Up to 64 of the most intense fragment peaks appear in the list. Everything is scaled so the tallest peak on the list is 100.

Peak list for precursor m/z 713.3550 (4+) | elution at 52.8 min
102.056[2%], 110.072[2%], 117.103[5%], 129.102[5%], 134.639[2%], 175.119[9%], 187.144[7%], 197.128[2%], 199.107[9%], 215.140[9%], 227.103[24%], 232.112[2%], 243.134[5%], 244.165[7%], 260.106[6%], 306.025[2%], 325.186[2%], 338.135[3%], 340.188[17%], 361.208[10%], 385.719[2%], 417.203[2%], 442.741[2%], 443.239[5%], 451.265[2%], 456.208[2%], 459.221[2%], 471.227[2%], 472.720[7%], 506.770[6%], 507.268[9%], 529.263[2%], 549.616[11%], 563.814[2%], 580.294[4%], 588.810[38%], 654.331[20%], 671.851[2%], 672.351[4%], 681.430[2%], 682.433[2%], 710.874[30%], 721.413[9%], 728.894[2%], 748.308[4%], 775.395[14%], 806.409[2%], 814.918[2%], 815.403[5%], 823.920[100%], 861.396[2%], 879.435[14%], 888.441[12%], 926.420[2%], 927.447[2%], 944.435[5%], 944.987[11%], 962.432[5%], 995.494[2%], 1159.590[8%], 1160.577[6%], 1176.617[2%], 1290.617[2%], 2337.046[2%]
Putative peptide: VC(+57.02)KDMNLTLEPEIMPAATDNRYIR
Confidence in the match: firm
Modifications: carbamidomethylation on C2; Chemical formula: C121H200N34O39S3; Monoisotopic mass: 2849.3874 Da; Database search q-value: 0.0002; From protein: Aminoacylase-1 (ACY1, Q03154); Residues: 330-353; Observed mass: 2849.391 Da
Interpreted peaks:
102.056[2%] Imm-E, 110.072[2%] ?, 117.103[5%] ?, 129.102[5%] ?, 134.639[2%] ?, 175.119[9%] y1, 187.144[7%] int(LT-CO), 197.128[2%] int(LT-H2O), 199.107[9%] int(EP-CO), 215.140[9%] int(LT), 227.103[24%] int(EP), 232.112[2%] a2, 243.134[5%] int(LE), 244.165[7%] ?, 260.106[6%] b2, 306.025[2%] ?, 325.186[2%] ?, 338.135[3%] ?, 340.188[17%] int(LEP), 361.208[10%] y5++, 385.719[2%] ?, 417.203[2%] ?, 442.741[2%] ?, 443.239[5%] ?, 451.265[2%] y3, 456.208[2%] int(PAATD), 459.221[2%] ?, 471.227[2%] int(PEIM), 472.720[7%] b8-H2O++, 506.770[6%] ?, 507.268[9%] ?, 529.263[2%] b9-H2O++, 549.616[11%] y14+++, 563.814[2%] ?, 580.294[4%] y10-NH3++, 588.810[38%] y10++, 654.331[20%] y11++, 671.851[2%] ?, 672.351[4%] ?, 681.430[2%] ?, 682.433[2%] ?, 710.874[30%] y12++, 721.413[9%] y5, 728.894[2%] ?, 748.308[4%] b6, 775.395[14%] y13++, 806.409[2%] ?, 814.918[2%] y14-H2O++, 815.403[5%] y14-NH3++, 823.920[100%] y14++, 861.396[2%] b7, 879.435[14%] y15-H2O++, 888.441[12%] y15++, 926.420[2%] ?, 927.447[2%] ?, 944.435[5%] b8-H2O, 944.987[11%] y16++, 962.432[5%] b8, 995.494[2%] ?, 1159.590[8%] y10-NH3, 1160.577[6%] ?, 1176.617[2%] y10, 1290.617[2%] y11-NH3, 2337.046[2%] ?

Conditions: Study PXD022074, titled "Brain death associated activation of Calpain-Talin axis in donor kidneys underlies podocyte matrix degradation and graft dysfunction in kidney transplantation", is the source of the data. The sample was taken from Homo sapiens. Experimental condition: run type: fraction series; material: kidney cortex biopsy, pooled; fraction: gel slice 15. Cleaved with trypsin. MS used: Q Exactive HF.